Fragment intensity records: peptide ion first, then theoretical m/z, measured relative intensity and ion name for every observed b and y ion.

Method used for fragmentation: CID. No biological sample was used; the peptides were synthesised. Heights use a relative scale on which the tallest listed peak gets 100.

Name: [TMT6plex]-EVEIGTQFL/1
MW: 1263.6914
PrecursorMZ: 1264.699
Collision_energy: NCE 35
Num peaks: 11
359.213 3 b1
458.281 13 b2
587.324 62 b3
678.382 4 y6
700.408 51 b4
757.429 24 b5
807.425 1 y7
858.477 30 b6
906.493 3 y8
986.536 83 b7
1133.604 100 b8

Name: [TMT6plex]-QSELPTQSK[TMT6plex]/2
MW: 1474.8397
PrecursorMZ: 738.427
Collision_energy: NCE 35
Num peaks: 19
358.229 18 b1
376.276 10 y1
445.261 10 b2
451.779 2 y6(2+)
463.308 20 y2
516.300 10 y7(2+)
559.816 4 y8(2+)
574.303 76 b3
591.366 8 y3
687.387 74 b4
692.414 12 y4
784.440 2 b5
789.467 100 y5
885.488 4 b6
902.551 40 y6
1013.547 16 b7
1031.593 10 y7
1100.578 10 b8
1118.625 28 y8

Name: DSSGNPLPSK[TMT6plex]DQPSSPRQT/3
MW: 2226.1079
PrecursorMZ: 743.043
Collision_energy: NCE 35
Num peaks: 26
386.701 1 y7(2+)
461.163 5 b5
501.278 6 y4
558.215 1 b6
588.310 3 y5
606.825 4 b10(2+)
664.338 3 b11(2+)
671.299 15 b7
675.342 8 y6
686.873 4 y10(2+)
728.367 16 b12(2+)
730.389 4 y11(2+)
768.352 1 b8
772.395 18 y7
778.915 100 y12(2+)
820.410 2 b14(2+)
835.457 4 y13(2+)
855.384 3 b9
863.926 3 b15(2+)
883.984 86 y14(2+)
900.453 5 y8
941.005 4 y15(2+)
969.516 5 y16(2+)
990.503 2 b17(2+)
1013.032 3 y17(2+)
1015.480 3 y9

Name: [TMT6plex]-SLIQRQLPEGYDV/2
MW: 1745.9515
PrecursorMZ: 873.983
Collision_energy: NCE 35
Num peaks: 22
430.286 3 b2
478.298 3 b6(2+)
534.840 4 b7(2+)
543.370 3 b3
583.366 3 b8(2+)
647.888 28 b9(2+)
659.344 2 y11(2+)
671.429 7 b4
676.398 10 b10(2+)
679.293 14 y6
715.886 2 y12(2+)
757.930 28 b11(2+)
792.377 4 y7
815.444 100 b12(2+)
827.530 6 b5
955.589 3 b6
1068.673 24 b7
1076.537 3 y9
1204.596 1 y10
1294.768 1 b9
1317.680 2 y11
1351.790 1 b10

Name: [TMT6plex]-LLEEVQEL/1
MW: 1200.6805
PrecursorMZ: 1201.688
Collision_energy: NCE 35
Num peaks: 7
343.254 2 b1
456.338 9 b2
585.381 23 b3
714.424 64 b4
813.492 59 b5
941.551 61 b6
1070.593 100 b7

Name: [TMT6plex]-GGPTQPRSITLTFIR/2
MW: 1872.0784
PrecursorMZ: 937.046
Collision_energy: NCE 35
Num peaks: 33
287.192 2 b1
344.213 5 b2
435.271 5 y3
441.266 2 b3
462.267 2 b7(2+)
505.783 17 b8(2+)
536.319 5 y4
542.314 10 b4
612.849 5 b10(2+)
649.403 7 y5
666.393 2 y11(2+)
669.391 10 b11(2+)
670.372 55 b5
719.914 38 b12(2+)
750.451 7 y6
765.444 12 y13(2+)
767.425 2 b6
793.954 83 y14(2+)
849.991 100 b14(2+)
863.535 10 y7
923.526 5 b7
950.567 12 y8
1010.558 5 b8
1106.668 7 y9
1123.642 5 b9
1203.721 12 y10
1224.690 5 b10
1337.774 5 b11
1432.827 2 y12
1438.822 5 b12
1585.890 7 b13
1586.901 7 y14
1698.974 40 b14

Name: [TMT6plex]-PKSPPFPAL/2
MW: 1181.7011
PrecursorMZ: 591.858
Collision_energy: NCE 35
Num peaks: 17
203.139 1 y2
300.192 48 y3
320.205 1 b4(2+)
368.731 2 b5(2+)
428.750 7 y8(2+)
442.266 17 b6(2+)
447.260 2 y4
455.318 14 b2
490.792 14 b7(2+)
526.311 44 b8(2+)
542.350 30 b3
544.313 6 y5
641.366 30 y6
728.398 7 y7
736.456 1 b5
856.493 2 y8
883.524 100 b6